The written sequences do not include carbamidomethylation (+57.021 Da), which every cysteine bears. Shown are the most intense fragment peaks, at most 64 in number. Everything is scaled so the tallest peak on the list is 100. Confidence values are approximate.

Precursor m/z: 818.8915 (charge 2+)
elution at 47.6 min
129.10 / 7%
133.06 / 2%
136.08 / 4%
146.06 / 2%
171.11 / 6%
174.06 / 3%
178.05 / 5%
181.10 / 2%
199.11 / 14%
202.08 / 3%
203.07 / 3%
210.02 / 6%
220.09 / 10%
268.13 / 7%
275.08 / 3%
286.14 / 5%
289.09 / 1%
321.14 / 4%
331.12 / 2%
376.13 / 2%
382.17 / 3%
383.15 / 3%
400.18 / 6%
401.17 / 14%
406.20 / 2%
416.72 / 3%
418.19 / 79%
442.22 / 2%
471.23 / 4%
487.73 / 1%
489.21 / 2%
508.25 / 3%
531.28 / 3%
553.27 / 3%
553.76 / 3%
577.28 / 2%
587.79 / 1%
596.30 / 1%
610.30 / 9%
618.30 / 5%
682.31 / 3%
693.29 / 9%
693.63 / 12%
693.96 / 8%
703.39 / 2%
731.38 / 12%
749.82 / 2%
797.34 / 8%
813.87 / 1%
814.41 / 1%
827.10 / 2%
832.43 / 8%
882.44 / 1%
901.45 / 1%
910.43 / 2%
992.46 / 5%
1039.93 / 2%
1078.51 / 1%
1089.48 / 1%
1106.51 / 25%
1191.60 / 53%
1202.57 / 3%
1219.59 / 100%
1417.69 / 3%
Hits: {"RNAEFLTCNIPTSN": "very strong"}
Modifications: only the fixed ones
Elemental formula: C68H109N21O24S
Mass error: +0.6 ppm
Share of listed intensity explained: 81%
Protein: Double-stranded RNA-specific adenosine deaminase (ADAR, P55265)
Protein positions: 385-398
Specificity: one end was not made by the enzyme
Peaks accounted for:
133.06	y1
220.09	y2
321.14	y3
418.19	y4
531.28	y5
471.23	b4
618.30	b5
731.38	b6
832.43	b7
416.72	b7++
992.46	b8
1106.51	b9
553.76	b9++
1219.59	b10
610.30	b10++
1417.69	b12
202.08	y2-H2O
203.07	y2-NH3
400.18	y4-H2O
401.17	y4-NH3
814.41	b7-H2O
487.73	b8-H2O++
1089.48	b9-NH3
1202.57	b10-NH3
703.39	a6
1078.51	a9
1191.60	a10
171.11	int(PT-CO)
181.10	int(PT-H2O)
199.11	int(PT)
268.13	int(PTS-H2O)
275.08	int(CN)
286.14	int(PTS)
376.13	int(TCN)
489.21	int(LTCN)

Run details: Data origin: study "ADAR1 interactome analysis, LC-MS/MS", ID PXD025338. The sample was prepared from Homo sapiens. The sample: strain: HEK-293T; material: cells. The protease used was trypsin. The measurements used Q Exactive as the mass spectrometer and HCD for fragmentation.